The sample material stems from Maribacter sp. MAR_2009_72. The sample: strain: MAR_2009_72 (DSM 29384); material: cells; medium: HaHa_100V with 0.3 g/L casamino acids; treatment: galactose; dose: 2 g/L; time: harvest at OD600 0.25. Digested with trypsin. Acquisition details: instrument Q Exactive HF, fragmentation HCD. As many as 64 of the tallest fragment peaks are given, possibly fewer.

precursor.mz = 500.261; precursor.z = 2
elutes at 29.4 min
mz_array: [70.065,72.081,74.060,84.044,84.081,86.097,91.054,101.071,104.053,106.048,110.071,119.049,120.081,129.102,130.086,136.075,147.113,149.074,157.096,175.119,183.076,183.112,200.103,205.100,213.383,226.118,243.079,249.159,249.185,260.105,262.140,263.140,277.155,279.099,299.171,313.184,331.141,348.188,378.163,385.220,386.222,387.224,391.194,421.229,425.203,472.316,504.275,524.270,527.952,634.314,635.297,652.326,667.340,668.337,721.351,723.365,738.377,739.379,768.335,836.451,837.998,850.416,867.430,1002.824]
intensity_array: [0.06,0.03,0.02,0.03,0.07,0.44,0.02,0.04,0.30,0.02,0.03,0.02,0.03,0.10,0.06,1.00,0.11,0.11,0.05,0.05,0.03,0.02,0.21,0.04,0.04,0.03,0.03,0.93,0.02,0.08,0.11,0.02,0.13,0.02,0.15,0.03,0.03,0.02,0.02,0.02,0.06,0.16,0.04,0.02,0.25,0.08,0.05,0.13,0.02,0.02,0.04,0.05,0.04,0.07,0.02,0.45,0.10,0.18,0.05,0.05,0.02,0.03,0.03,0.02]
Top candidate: YIAQVYDK, probability 0.99
Chemical formula: C47H70N10O14
Monoisotopic mass: 998.5073 Da
Intensity explained: 71%
Cleavages seen: 7 of 7
Residues the ladder does not order: none
Ion assignments: 136.075: imm. Y, 249.159: a2, 723.365: y6, 86.097: imm. L/I, 425.203: y3, 200.103: internal AQ, 299.171: internal AQV, 524.270: y4, 277.155: b2, 262.140: y2, 147.113: y1, 738.377: b6, 129.102: y1-H2O, 84.081: imm. K-NH3, 130.086: y1-NH3, 652.326: y5, 836.451: y7, 635.297: y5-NH3, 101.071: imm. Q, 72.081: imm. V, 84.044: imm. Q-NH3, 313.184: internal IAQ, 634.314: y5-H2O, 378.163: internal VYD, 279.099: internal YD, 263.140: internal VY, 348.188: b3, 721.351: b6-NH3
Probably co-isolated: MQAYLSER/2 at m/z 499.24, with 175.119: y1, 260.105: b2, 331.141: b3, 391.194: y3, 504.275: y4, 667.340: y5